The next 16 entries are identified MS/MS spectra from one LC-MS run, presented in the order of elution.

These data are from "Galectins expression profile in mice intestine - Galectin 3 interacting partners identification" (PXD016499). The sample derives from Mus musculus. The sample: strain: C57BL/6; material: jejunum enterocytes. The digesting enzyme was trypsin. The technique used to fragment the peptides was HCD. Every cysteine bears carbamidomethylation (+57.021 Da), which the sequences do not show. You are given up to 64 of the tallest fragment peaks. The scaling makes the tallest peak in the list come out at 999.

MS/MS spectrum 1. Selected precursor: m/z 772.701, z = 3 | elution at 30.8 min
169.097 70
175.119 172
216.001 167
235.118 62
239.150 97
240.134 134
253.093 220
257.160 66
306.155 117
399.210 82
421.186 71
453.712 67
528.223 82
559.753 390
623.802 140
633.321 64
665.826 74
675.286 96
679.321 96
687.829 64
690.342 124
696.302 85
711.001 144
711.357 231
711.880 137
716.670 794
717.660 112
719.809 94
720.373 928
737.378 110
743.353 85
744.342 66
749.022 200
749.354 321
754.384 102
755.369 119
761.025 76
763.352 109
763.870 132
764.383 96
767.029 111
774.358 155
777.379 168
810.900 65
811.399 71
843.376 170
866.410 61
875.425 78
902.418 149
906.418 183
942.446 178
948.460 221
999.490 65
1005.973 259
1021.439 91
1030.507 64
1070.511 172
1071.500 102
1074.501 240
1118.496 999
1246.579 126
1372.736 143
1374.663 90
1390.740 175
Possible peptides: {"APHDFQFVQKPDESGPHSHR": 0.99}
Modified residues: none; Calculated mass: 2315.0832 Da; Backbone bonds with an ion: 16 of 19; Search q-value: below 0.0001; Protein's organism: Mus musculus
What each peak is:
169.097: b2
175.119: y1
235.118: int PH
253.093: int HD
257.160: int QK
306.155: b3
399.210: y3
421.186: b4
453.712: y8 2+
528.223: int HDFQ
559.753: y10 2+
623.802: y11 2+
633.321: y5
679.321: y12-NH3 2+
687.829: y12 2+
690.342: y6
696.302: b6
716.670: y18 3+
749.022: y19 3+
749.354: y19 3+ 13C
767.029: parent-NH3 3+
777.379: y7
810.900: y14 2+
811.399: y14 2+ 13C
843.376: b7
866.410: y15-NH3 2+
906.418: y8
942.446: b8
948.460: y16 2+
1005.973: y17 2+
1021.439: y9
1070.511: b9
1071.500: b19 2+
1074.501: y18 2+
1118.496: y10
1246.579: y11
1374.663: y12

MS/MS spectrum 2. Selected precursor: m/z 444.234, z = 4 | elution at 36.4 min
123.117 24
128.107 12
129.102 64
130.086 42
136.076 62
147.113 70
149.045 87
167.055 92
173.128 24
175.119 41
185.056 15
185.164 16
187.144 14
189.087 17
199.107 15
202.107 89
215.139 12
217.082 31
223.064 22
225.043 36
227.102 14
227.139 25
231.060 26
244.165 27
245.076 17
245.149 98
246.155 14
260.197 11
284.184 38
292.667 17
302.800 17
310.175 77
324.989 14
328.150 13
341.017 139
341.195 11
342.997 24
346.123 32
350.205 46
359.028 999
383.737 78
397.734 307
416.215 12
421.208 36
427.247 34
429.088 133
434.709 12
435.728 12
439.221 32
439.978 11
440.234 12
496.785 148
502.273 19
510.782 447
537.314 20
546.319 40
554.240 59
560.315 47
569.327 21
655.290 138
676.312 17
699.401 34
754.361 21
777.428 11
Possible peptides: {"RSPSRPLPEVTDEYK": 0.99}
Modified residues: none; Calculated mass: 1772.9057 Da; Backbone bonds with an ion: 9 of 14; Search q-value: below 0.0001; Protein's organism: Mus musculus
What each peak is:
129.102: y1-H2O
130.086: y1-NH3
136.076: immonium Y
147.113: y1
292.667: b5 2+
310.175: y2
328.150: y5 2+
341.195: b3
346.123: int TDE
397.734: b7 2+
421.208: y3-H2O
439.221: y3
439.978: parent-NH3 4+
502.273: b9-NH3 2+
510.782: b9 2+
554.240: y4
560.315: b10 2+
655.290: y5
754.361: y6
777.428: b7-NH3

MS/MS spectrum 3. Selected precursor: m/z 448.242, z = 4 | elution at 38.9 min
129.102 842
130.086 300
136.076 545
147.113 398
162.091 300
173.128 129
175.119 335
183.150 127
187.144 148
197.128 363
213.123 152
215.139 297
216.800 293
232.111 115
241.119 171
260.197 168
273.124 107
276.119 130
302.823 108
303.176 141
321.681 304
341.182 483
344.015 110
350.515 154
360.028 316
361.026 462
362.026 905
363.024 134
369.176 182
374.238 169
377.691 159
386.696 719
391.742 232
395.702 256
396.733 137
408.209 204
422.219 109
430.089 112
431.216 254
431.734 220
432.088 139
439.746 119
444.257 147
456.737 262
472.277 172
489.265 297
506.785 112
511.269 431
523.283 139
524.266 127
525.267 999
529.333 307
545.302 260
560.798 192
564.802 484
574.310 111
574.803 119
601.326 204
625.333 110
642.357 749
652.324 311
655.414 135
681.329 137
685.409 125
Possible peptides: {"RRFPEEPHVPLEQR": 0.99}
Modified residues: none; Calculated mass: 1788.9383 Da; Backbone bonds with an ion: 7 of 13; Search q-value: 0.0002; Protein's organism: Mus musculus
What each peak is:
175.119: y1
303.176: y2
321.681: y5 2+
350.515: b8 3+
408.209: b6 2+
439.746: y7 2+
456.737: b7 2+
525.267: b8 2+
545.302: y4
574.803: b9 2+
625.333: y5-NH3
642.357: y5

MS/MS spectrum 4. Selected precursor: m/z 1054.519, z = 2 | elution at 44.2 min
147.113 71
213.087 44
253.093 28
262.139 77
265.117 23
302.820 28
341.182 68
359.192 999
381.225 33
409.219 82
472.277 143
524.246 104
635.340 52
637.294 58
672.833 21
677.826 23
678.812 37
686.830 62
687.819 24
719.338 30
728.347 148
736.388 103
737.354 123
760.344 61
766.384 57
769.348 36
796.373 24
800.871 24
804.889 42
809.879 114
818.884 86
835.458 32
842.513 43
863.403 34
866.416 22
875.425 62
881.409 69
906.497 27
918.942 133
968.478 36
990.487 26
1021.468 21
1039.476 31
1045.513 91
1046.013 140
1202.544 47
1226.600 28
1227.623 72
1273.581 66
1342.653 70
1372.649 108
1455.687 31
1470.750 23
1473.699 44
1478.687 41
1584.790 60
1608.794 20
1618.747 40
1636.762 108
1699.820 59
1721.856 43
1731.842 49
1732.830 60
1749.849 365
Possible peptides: {"ATVHDNKDGTYAVTYIPDK": 0.99}
Modified residues: none; Calculated mass: 2107.0222 Da; Backbone bonds with an ion: 16 of 18; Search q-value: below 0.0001; Protein's organism: Mus musculus
What each peak is:
147.113: y1
213.087: int PD
253.093: int HD
262.139: y2
265.117: int TY
341.182: y3-H2O
359.192: y3
381.225: a4
409.219: b4
472.277: y4
524.246: b5
635.340: y5
637.294: b12 2+
677.826: b13-H2O 2+
686.830: b13 2+
728.347: b14-H2O 2+
736.388: y6
737.354: b14 2+
766.384: b7
809.879: b15-H2O 2+
818.884: b15 2+
835.458: y7
863.403: b8-H2O
866.416: b16-H2O 2+
875.425: b16 2+
881.409: b8
906.497: y8
918.942: y16 2+
968.478: y17 2+
1021.468: b10-H2O
1039.476: b10
1045.513: parent-H2O 2+
1046.013: parent-NH3 2+
1202.544: b11
1227.623: y11
1273.581: b12
1342.653: y12
1372.649: b13
1455.687: b14-H2O
1470.750: y13
1473.699: b14
1584.790: y14
1618.747: b15-H2O
1636.762: b15
1699.820: y15
1721.856: a16
1731.842: b16-H2O
1732.830: b16-NH3
1749.849: b16

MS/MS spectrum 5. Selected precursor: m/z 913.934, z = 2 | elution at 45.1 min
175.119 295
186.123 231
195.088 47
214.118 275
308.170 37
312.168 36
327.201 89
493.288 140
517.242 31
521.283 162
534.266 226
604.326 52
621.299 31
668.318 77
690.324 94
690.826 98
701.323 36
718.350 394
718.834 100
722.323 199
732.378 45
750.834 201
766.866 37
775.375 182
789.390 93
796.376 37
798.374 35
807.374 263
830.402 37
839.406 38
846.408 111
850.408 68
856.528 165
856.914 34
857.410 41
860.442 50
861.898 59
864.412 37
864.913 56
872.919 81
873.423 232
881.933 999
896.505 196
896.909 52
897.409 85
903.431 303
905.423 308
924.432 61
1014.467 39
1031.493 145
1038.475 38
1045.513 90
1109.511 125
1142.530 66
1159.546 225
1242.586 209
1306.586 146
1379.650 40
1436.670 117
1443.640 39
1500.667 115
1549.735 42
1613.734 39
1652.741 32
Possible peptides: {"NVLGHM(ox)QQGGAPSPFDR": 0.99}
Modified residues: oxidation on M6; Calculated mass: 1825.8530 Da; Backbone bonds with an ion: 14 of 16; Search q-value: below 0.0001; Protein's organism: Mus musculus
What each peak is:
175.119: y1
186.123: a2
195.088: int GH
214.118: b2
308.170: int LGH
327.201: b3
493.288: a5
517.242: y4-NH3
521.283: b5
534.266: y4
621.299: y5
668.318: b6
690.324: y13-CH4SO 2+
690.826: y13-CH4SO 2+ 13C
701.323: y6-NH3
718.350: y6
718.834: y14-CH4SO 2+
722.323: y13 2+
732.378: b7-CH4SO
750.834: y14 2+
775.375: y15-CH4SO 2+
789.390: y7
796.376: b7
798.374: y15-H2O 2+
807.374: y15 2+
846.408: y8
856.914: y16 2+
857.410: y16 2+ 13C
881.933: parent-CH4SO 2+
903.431: y9
905.423: parent-NH3 2+
924.432: b8
1014.467: y10-NH3
1031.493: y10
1038.475: b10
1045.513: b11-CH4SO
1109.511: b11
1142.530: y11-NH3
1159.546: y11
1242.586: y12-CH4SO
1306.586: y12
1379.650: y13-CH4SO
1436.670: y14-CH4SO
1443.640: y13
1500.667: y14
1613.734: y15
1652.741: b16

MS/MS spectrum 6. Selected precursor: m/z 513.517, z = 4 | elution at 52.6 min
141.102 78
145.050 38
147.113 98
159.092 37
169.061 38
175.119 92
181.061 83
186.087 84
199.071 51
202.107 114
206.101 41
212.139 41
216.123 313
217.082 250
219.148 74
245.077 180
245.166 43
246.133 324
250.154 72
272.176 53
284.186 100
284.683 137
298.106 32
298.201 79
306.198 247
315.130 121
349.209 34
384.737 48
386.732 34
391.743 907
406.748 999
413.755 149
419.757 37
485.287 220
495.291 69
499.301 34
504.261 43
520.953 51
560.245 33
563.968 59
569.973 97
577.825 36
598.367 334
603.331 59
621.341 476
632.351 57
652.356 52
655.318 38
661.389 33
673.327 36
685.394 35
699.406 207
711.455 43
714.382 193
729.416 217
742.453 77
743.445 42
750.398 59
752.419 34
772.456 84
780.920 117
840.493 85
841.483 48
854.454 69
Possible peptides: {"DEVFGTVKEDVSLHGYKK": 0.90}
Modified residues: none; Calculated mass: 2050.0371 Da; Backbone bonds with an ion: 8 of 17; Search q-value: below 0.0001; Protein's organism: Mus musculus
What each peak is:
147.113: y1
217.082: a2
245.077: b2
495.291: y4
520.953: y14 3+
569.973: y15 3+
632.351: y5
652.356: y11 2+
752.419: y13 2+
780.920: y14 2+
854.454: y15 2+

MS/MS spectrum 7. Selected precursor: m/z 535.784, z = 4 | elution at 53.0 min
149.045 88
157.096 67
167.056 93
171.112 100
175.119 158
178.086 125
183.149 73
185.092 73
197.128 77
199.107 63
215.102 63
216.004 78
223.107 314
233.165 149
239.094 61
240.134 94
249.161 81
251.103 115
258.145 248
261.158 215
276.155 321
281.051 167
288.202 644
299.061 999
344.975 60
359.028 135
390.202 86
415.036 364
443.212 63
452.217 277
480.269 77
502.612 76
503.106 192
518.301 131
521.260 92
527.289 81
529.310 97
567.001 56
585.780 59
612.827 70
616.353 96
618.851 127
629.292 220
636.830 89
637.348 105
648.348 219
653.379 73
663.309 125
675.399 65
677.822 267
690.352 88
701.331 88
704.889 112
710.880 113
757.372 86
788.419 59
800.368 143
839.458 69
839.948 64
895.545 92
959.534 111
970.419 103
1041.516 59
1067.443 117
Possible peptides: {"YGLEGTVFFEEKDKPKPR": 0.90}
Modified residues: none; Calculated mass: 2139.1001 Da; Backbone bonds with an ion: 5 of 17; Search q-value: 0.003; Protein's organism: Mus musculus
What each peak is:
175.119: y1
249.161: y4 2+
637.348: y10 2+
710.880: y11 2+
839.458: y14 2+

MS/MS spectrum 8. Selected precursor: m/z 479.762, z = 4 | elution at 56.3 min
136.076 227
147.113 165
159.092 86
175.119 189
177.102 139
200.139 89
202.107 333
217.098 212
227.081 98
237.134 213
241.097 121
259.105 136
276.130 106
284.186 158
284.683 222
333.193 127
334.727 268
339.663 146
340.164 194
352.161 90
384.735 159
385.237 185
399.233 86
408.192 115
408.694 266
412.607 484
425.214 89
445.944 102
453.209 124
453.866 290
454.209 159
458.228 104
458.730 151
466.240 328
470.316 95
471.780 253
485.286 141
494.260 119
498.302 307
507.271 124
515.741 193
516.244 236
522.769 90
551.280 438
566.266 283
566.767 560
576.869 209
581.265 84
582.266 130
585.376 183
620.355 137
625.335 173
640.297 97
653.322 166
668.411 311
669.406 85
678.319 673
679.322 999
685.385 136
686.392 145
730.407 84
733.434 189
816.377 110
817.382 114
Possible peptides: {"IREVLGFGGPDTRLEEK": 0.90}
Modified residues: none; Calculated mass: 1915.0163 Da; Backbone bonds with an ion: 8 of 16; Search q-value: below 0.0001; Protein's organism: Mus musculus
What each peak is:
147.113: y1
399.233: b3
494.260: y8 2+
498.302: b4
522.769: y9 2+
551.280: y10 2+
653.322: y12 2+
668.411: b6

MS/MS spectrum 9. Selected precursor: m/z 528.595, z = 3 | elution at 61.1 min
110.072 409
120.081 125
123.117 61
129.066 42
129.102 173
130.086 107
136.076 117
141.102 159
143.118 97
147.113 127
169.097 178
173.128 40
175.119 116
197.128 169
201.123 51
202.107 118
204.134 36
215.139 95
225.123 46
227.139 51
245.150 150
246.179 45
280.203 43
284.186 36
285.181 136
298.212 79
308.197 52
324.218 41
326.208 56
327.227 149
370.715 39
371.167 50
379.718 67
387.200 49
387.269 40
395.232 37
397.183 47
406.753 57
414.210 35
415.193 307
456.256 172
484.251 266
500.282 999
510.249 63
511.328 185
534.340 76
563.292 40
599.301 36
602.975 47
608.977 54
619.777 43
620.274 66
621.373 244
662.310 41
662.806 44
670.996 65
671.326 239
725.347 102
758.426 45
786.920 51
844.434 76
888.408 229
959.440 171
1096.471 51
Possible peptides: {"EIGSERDFFQEVK": 0.90}
Modified residues: none; Calculated mass: 1582.7627 Da; Backbone bonds with an ion: 4 of 12; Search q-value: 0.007; Protein's organism: Mus musculus
What each peak is:
120.081: immonium F
129.102: y1-H2O
130.086: y1-NH3
147.113: y1
215.139: a2
225.123: b2-H2O
246.179: y2
599.301: y9 2+
662.310: y11-H2O 2+
662.806: y11-NH3 2+
671.326: y11 2+

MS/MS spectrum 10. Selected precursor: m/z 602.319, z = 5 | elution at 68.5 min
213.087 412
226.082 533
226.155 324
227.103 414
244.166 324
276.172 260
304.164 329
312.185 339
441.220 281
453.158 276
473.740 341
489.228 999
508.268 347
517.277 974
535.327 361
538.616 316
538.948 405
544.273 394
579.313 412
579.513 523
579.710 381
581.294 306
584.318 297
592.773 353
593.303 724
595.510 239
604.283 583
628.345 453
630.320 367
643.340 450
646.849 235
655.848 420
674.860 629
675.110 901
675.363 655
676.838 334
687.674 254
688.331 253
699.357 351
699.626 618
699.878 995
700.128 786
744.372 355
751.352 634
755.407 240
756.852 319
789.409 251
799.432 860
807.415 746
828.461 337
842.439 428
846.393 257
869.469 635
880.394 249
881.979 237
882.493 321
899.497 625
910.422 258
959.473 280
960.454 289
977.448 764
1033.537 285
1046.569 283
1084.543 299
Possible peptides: {"DPVLRPGVLGNFEPKEPEPHGVVGGPGEK": 0.90}
Modified residues: none; Calculated mass: 3006.5563 Da; Backbone bonds with an ion: 9 of 28; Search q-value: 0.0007; Protein's organism: Mus musculus
What each peak is:
213.087: b2
508.268: y11-H2O 2+
517.277: y11 2+
538.616: y16 3+
538.948: y16 3+ 13C
544.273: y6
579.313: y28 5+
579.513: y28 5+ 13C
579.710: y28 5+ 13C2
630.320: y13 2+
643.340: y7
687.674: y20 3+
799.432: y9
807.415: y16 2+
1033.537: y11

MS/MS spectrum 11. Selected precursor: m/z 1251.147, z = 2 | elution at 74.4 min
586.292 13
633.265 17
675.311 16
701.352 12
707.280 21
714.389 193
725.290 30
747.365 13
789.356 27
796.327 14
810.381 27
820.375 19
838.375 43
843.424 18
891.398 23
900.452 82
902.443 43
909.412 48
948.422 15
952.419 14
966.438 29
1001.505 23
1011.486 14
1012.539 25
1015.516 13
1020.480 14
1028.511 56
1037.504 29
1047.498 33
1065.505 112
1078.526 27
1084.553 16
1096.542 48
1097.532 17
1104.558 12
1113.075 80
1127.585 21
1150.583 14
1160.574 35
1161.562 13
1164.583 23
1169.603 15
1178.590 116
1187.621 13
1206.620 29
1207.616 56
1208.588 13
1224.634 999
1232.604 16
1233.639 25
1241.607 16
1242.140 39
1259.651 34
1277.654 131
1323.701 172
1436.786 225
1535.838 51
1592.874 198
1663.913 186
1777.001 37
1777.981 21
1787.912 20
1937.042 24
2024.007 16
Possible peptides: {"YLGGSSCIAGVLVPVQGEPGRQEK": 0.99}
Modified residues: only the fixed ones; Calculated mass: 2500.2744 Da; Backbone bonds with an ion: 17 of 23; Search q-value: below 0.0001; Protein's organism: Mus musculus
What each peak is:
707.280: b7-H2O
714.389: y6
725.290: b7
810.381: a8
820.375: b8-H2O
838.375: b8
843.424: y7
891.398: b9-H2O
900.452: y8
909.412: b9
948.422: b10-H2O
966.438: b10
1011.486: y9-NH3
1012.539: y19 2+
1028.511: y9
1037.504: a11
1047.498: b11-H2O
1065.505: b11
1084.553: y21 2+
1104.558: b22-H2O 2+
1113.075: y22 2+
1127.585: y10
1160.574: b12-H2O
1169.603: y23 2+
1178.590: b12
1206.620: y11-H2O
1207.616: y11-NH3
1224.634: y11
1242.140: parent-H2O 2+
1259.651: b13-H2O
1277.654: b13
1323.701: y12
1436.786: y13
1535.838: y14
1592.874: y15
1663.913: y16
1777.001: y17
1787.912: b18
1937.042: y18

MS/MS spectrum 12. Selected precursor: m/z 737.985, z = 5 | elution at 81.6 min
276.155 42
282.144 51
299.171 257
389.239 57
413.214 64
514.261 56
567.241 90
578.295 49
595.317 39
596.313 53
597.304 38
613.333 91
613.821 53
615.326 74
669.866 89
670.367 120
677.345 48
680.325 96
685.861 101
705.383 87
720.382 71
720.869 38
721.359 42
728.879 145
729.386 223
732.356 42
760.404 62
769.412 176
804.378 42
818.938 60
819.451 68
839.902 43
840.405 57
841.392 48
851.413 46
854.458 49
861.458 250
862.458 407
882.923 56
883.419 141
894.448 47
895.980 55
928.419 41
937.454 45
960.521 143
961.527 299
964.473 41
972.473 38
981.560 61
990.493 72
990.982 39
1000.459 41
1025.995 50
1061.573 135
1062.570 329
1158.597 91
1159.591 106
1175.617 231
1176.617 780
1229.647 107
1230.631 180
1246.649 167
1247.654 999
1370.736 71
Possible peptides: {"KQSKPVTTPEEIAQVATISANGDKDIGNIISDAM(ox)K": 0.90}
Modified residues: oxidation on M34; Calculated mass: 3684.8880 Da; Backbone bonds with an ion: 11 of 34; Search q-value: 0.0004; Protein's organism: Mus musculus
What each peak is:
567.241: y5
669.866: b12 2+
670.367: b19 3+
680.325: y6
705.383: b13 2+
760.404: b14-H2O 2+
769.412: b14 2+
818.938: b15 2+
854.458: b16 2+
882.923: y17 2+
895.980: b17-H2O 2+
961.527: b18 2+
964.473: y9
1247.654: b24 2+
Probably mixed in: NLANTVTEEILEK/2 at m/z 737.39, with y2 276.155, b3 299.171, y3 389.239, b4 413.214, b5 514.261, b6 613.333, y7 861.458, y8 960.521, y9 1061.573, y10 1175.617, y11 1246.649

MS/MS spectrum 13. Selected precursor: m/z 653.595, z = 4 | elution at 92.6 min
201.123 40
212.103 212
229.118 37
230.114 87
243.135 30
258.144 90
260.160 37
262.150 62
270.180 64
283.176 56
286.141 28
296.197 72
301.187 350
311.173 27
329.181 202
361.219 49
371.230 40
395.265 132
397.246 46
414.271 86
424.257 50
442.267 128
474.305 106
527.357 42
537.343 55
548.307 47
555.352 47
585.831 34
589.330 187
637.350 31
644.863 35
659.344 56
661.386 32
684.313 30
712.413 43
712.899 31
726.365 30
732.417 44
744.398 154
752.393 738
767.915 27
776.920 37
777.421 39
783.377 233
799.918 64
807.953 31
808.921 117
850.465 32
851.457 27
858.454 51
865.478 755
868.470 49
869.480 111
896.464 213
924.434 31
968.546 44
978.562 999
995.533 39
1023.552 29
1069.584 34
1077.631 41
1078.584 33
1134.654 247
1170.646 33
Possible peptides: {"VIHDNFGIVEGLM(ox)TTVHAITATQK": 0.99}
Modified residues: oxidation on M13; Calculated mass: 2610.3476 Da; Backbone bonds with an ion: 13 of 23; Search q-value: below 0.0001
What each peak is:
258.144: y2-NH3
270.180: int GIV
286.141: int VEG
548.307: y5
585.831: y11 2+
659.344: y12 2+
661.386: y6
726.365: b6
732.417: y7
744.398: y14 2+
776.920: y15-CH4SO 2+
777.421: y15-CH4SO 2+ 13C
783.377: b7
799.918: y15-H2O 2+
808.921: y15 2+
858.454: y16 2+
868.470: a8
869.480: y8
896.464: b8
968.546: y9
995.533: b9
1069.584: y10
1170.646: y11
Probably mixed in: ATGVLLYDLVSR/2 at m/z 653.87, with b3 230.114, y2 262.150, b4 329.181, y3 361.219, b5 442.267, y4 474.305, b6 555.352, y5 589.330, y6 752.393, y7 865.478, y8 978.562, y9 1077.631, y10 1134.654

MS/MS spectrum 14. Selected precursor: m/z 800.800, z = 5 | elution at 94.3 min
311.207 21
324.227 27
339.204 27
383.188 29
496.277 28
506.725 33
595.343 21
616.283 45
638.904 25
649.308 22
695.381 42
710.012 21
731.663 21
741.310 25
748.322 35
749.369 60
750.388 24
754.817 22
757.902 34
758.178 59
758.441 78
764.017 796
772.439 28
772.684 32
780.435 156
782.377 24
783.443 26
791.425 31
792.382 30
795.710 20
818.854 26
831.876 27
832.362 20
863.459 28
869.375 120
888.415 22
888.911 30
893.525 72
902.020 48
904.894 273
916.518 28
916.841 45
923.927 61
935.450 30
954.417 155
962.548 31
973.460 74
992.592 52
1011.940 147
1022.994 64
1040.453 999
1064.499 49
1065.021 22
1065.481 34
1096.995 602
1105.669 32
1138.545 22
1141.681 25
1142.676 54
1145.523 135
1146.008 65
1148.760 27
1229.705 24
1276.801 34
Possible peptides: {"SVHDNHFCAVNPHFIAVVTECAGGGAFLVIPLHQTGK": 0.90}
Modified residues: only the fixed ones; Calculated mass: 3998.9672 Da; Backbone bonds with an ion: 10 of 36; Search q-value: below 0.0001; Protein's organism: Mus musculus
What each peak is:
616.283: b16 3+
649.308: b17 3+
780.435: y7
783.443: y16 2+
863.459: y17 2+
888.415: b15 2+
888.911: b15 2+ 13C
893.525: y8
923.927: b16 2+
973.460: b17 2+
992.592: y9
1022.994: b18 2+
1105.669: y10

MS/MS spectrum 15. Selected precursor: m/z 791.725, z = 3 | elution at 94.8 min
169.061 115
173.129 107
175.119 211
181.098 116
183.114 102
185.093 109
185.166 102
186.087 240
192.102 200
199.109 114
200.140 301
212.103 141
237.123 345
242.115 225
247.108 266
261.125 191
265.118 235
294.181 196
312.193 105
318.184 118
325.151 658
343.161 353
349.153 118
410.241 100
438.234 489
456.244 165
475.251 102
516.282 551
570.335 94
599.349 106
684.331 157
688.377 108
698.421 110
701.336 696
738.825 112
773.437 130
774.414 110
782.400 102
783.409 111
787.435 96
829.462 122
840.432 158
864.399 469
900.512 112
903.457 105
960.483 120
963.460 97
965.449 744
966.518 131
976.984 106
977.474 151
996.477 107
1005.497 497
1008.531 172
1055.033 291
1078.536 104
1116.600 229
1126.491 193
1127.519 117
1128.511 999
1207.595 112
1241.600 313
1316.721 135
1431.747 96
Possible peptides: {"YTVGGSETFDSLTDLVEHFKK": 0.90}
Modified residues: none; Calculated mass: 2372.1536 Da; Backbone bonds with an ion: 8 of 20; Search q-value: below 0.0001; Protein's organism: Mus musculus
What each peak is:
237.123: a2
247.108: b2-H2O
265.118: b2
688.377: y5
840.432: y14 2+
976.984: y17 2+
996.477: y18-H2O 2+
1005.497: y18 2+
1055.033: y19 2+
1116.600: y9
1316.721: y11
1431.747: y12

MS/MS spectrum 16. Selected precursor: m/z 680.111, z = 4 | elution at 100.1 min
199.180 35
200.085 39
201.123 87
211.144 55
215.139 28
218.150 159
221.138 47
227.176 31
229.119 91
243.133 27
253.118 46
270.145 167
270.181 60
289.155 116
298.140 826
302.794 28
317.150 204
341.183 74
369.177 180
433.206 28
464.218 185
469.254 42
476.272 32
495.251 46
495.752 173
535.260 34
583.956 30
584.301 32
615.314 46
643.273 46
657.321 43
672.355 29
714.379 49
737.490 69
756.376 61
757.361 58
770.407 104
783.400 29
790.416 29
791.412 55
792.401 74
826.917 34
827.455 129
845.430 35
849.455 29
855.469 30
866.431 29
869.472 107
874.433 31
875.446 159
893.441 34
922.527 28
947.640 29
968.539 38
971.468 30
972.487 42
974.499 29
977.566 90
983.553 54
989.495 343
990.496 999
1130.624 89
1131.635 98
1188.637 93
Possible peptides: {"LPPGEYIVVPSTFEPNKEGDFLLR": 0.90}
Modified residues: none; Calculated mass: 2716.4112 Da; Backbone bonds with an ion: 9 of 23; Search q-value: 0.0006; Protein's organism: Mus musculus
What each peak is:
211.144: b2
433.206: int PSTF
583.956: y15 3+
657.321: b6
770.407: b7
783.400: y13 2+
826.917: y14 2+
849.455: y7
866.431: y15-H2O 2+
869.472: b8
875.446: y15 2+
968.539: b9
974.499: y17 2+
990.496: b18-H2O 2+
1188.637: y10